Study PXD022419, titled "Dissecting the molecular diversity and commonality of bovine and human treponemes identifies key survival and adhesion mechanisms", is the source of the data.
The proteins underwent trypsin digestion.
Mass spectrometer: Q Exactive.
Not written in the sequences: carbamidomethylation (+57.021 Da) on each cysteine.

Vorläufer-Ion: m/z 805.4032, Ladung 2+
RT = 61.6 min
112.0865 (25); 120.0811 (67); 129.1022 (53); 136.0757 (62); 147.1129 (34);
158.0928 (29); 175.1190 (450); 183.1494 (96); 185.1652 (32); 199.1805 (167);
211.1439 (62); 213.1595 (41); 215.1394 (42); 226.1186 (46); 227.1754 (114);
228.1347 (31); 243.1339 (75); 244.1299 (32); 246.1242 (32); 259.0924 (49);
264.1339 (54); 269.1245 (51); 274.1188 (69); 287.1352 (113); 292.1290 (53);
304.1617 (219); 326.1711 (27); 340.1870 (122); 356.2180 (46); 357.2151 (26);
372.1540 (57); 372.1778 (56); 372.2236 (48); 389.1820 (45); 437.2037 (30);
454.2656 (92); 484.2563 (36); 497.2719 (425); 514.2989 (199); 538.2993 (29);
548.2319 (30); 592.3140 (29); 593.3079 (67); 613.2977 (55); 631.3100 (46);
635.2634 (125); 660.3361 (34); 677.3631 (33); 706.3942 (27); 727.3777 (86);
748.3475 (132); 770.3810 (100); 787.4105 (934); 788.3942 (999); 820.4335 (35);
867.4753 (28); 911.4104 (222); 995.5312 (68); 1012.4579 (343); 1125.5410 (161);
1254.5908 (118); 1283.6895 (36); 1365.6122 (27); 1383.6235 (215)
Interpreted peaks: 175.1190 = y1, 304.1617 = y2, 548.2319 = y4, 635.2634 = y5, 748.3475 = y6, 911.4104 = y7, 1012.4579 = y8, 1125.5410 = y9, 1254.5908 = y10, 1383.6235 = y11, 227.1754 = b2, 356.2180 = b3, 158.0928 = y1-17, 287.1352 = y2-17, 1365.6122 = y11-18, 199.1805 = a2, 372.1778 = int. LEE, 112.0865 = R-17 immonium, 136.0757 = Y immonium
Interpretation: ILEELTYLSEDER - very high
Modifications: none; Chemical formula: C70H112N16O27; Monoisotopic mass: 1608.7883 Da; Precursor error: +2.2 ppm; Explained intensity: 36%; Cleavages seen: 10 of 12; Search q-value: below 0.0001; Measured neutral mass: 1608.792 Da; Residues the ladder does not order: E10-D11